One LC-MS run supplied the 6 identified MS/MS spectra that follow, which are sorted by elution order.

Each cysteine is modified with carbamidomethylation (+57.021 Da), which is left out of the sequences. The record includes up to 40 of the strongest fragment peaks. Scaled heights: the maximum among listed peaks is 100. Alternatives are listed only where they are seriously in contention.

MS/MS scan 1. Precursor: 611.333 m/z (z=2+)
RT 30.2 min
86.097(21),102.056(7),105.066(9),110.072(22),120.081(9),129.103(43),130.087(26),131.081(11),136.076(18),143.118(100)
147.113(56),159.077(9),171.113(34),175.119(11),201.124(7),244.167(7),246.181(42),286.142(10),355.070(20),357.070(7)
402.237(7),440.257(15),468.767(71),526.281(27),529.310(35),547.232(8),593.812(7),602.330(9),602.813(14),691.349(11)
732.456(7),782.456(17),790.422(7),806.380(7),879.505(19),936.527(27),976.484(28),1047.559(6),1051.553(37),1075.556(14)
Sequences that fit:
1. GIDGPPRPGEVK: confident, 99%
Cleavages seen: 7 of 11; Protein match: RRM domain-containing protein (Esi_0012_0180, D8LDM1); Residues: 44-55
Identified fragments:
| m/z | ion |
|---|---|
| 143.118 | a2 |
| 468.767 | y9(2+) |
| 147.113 | y1 |
| 129.103 | y1-H2O |
| 246.181 | y2 |
| 1051.553 | y10 |
| 171.113 | b2 |
| 976.484 | b10 |
| 936.527 | y9 |
| 526.281 | y10(2+) |
| 130.087 | y1-NH3 |
| 86.097 | imm. L/I |
| 879.505 | y8 |
| 782.456 | y7 |
| 440.257 | y8(2+) |
| 1075.556 | b11 |
| 286.142 | b3 |
| 602.330 | precursor-H2O(2+) |
| 102.056 | imm. E |
| 790.422 | b8 |
| 1047.559 | a11 |

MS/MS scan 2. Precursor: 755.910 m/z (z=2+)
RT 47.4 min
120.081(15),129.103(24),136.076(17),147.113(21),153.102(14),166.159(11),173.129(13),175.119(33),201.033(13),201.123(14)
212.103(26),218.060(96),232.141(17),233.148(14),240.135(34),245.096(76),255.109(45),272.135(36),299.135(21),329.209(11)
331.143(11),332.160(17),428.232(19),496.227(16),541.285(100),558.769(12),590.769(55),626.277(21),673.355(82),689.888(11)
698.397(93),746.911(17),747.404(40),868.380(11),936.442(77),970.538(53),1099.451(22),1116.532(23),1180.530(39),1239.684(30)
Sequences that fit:
1. DRPLFILDHQTR: probable, 90%
Cleavages seen: 4 of 11; Protein match: Uncharacterized protein (Esi_0139_0023, D7FJZ8); Residues: 202-213
Identified fragments:
| m/z | ion |
|---|---|
| 541.285 | y4 |
| 698.397 | y11(2+) |
| 970.538 | b8 |
| 255.109 | b2-NH3 |
| 747.404 | precursor-NH3(2+) |
| 272.135 | b2 |
| 175.119 | y1 |
| 1239.684 | y10 |
| 746.911 | precursor-H2O(2+) |
| 120.081 | imm. F |
| 689.888 | y11-NH3(2+) |

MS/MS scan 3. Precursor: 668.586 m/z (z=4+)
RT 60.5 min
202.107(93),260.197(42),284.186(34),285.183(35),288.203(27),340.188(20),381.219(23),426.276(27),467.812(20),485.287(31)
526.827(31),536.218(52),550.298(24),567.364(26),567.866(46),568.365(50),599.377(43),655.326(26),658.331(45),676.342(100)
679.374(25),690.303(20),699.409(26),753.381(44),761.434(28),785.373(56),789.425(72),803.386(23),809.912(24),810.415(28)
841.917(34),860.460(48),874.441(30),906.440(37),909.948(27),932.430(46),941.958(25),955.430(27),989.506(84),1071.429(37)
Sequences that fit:
1. SFRPSTLAEINM[Oxidation]M[Oxidation]NRYEPLELK: probable, 90%
Cleavages seen: 7 of 21; Protein match: Uncharacterized protein (Esi_0064_0112, D8LRE0); Residues: 51-72
Identified fragments:
| m/z | ion |
|---|---|
| 676.342 | b6 |
| 989.506 | b9 |
| 789.425 | b7 |
| 785.373 | y12(2+) |
| 860.460 | b8 |
| 658.331 | b6-H2O |
| 599.377 | y5 |
| 260.197 | y2 |
| 906.440 | y14(2+) |
| 841.917 | y13(2+) |
| 874.441 | y14-CH4SO(2+) |
| 761.434 | a7 |
| 810.415 | y13-CH4SO(2+) M+1 |
| 941.958 | y15(2+) |
| 809.912 | y13-CH4SO(2+) |
| 340.188 | internal-EPL |

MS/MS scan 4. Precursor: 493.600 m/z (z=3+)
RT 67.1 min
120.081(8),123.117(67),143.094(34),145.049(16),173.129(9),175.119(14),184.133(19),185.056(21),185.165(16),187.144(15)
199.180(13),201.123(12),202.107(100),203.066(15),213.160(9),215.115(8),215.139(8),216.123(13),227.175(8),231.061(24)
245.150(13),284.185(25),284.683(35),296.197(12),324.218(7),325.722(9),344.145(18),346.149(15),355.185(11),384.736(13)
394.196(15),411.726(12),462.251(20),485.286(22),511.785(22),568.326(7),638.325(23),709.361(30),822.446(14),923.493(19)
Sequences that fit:
1. DDLIVTLAGYKDR: confident, 99%
Cleavages seen: 8 of 12; Protein match: CbbX protein (cbbX, D8LPQ0); Residues: 278-290
Identified fragments:
| m/z | ion |
|---|---|
| 709.361 | y6 |
| 231.061 | b2 |
| 638.325 | y5 |
| 511.785 | y9(2+) |
| 462.251 | y8(2+) |
| 923.493 | y8 |
| 344.145 | b3 |
| 203.066 | a2 |
| 175.119 | y1 |
| 822.446 | y7 |
| 411.726 | y7(2+) |
| 355.185 | y6(2+) |
| 568.326 | y10(2+) |

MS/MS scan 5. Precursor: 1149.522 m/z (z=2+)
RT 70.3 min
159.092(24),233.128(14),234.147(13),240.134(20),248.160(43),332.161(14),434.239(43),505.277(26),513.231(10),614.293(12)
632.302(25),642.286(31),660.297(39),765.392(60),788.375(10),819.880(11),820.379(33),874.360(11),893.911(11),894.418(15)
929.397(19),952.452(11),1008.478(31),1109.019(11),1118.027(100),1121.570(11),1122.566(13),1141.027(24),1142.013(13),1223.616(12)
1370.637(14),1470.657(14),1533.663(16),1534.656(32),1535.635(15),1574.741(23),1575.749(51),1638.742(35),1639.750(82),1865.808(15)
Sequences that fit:
1. [Gln->pyro-Glu]-QKEGSFPGDM[Oxidation]TLGGEPYAWTK: confident, 99%
Cleavages seen: 10 of 20; Protein match: Light harvesting complex protein (LHCP27, D7FKU2); Residues: 62-82
Identified fragments:
| m/z | ion |
|---|---|
| 765.392 | y6 |
| 248.160 | y2 |
| 434.239 | y3 |
| 660.297 | b6 |
| 1638.742 | y15 |
| 1008.478 | y9 |
| 642.286 | b6-H2O |
| 505.277 | y4 |
| 632.302 | a6 |
| 159.092 | imm. W |
| 1574.741 | y15-CH4SO |
| 240.134 | b2 |
| 929.397 | b9 |
| 1533.663 | b15 |
| 332.161 | internal-SFP |
| 1122.566 | y10 M+1 |
| 819.880 | y15(2+) |
| 1121.570 | y10 |
| 513.231 | b5 |

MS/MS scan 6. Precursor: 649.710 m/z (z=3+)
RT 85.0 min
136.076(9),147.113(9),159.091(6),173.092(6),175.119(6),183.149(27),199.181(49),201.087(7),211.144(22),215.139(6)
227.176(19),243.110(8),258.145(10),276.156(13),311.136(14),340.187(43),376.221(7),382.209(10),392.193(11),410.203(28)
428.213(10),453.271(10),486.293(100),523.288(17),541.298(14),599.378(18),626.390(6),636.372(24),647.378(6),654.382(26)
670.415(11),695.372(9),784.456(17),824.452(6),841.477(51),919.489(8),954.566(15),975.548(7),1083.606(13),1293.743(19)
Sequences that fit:
1. IISGPSVPIEIGNALPLEK: confident, 99%
Cleavages seen: 11 of 18; Protein match: Large ribosomal subunit protein uL2c (rpl2, D1J749); Residues: 116-134
Identified fragments:
| m/z | ion |
|---|---|
| 486.293 | y4 |
| 841.477 | y8 |
| 199.181 | a2 |
| 340.187 | internal-PIE |
| 183.149 | internal-PI-CO |
| 654.382 | b7 |
| 636.372 | b7-H2O |
| 211.144 | internal-PI |
| 227.176 | b2 |
| 1293.743 | y12 |
| 599.378 | y5 |
| 784.456 | y7 |
| 954.566 | y9 |
| 1083.606 | y10 |
| 276.156 | y2 |
| 670.415 | y6 |
| 453.271 | internal-PIEI |
| 258.145 | y2-H2O |
| 147.113 | y1 |
| 243.110 | internal-GNA |
| 975.548 | b10-H2O |
| 824.452 | y8-NH3 |
| 647.378 | y12(2+) |
| 626.390 | a7 |

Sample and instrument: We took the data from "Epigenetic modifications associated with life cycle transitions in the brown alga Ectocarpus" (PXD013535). The sample was obtained from Ectocarpus siliculosus. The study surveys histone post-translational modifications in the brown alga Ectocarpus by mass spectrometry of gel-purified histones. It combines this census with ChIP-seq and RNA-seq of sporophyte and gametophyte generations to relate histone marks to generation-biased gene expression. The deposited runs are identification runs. Recorded for this sample: strain: Ec32; material: histones from isolated nuclei; extract: acid-extracted histones, SDS-PAGE gel band, protease digest. Digestion protease: trypsin. Instrument: Q Exactive HF-X (fragmentation by HCD).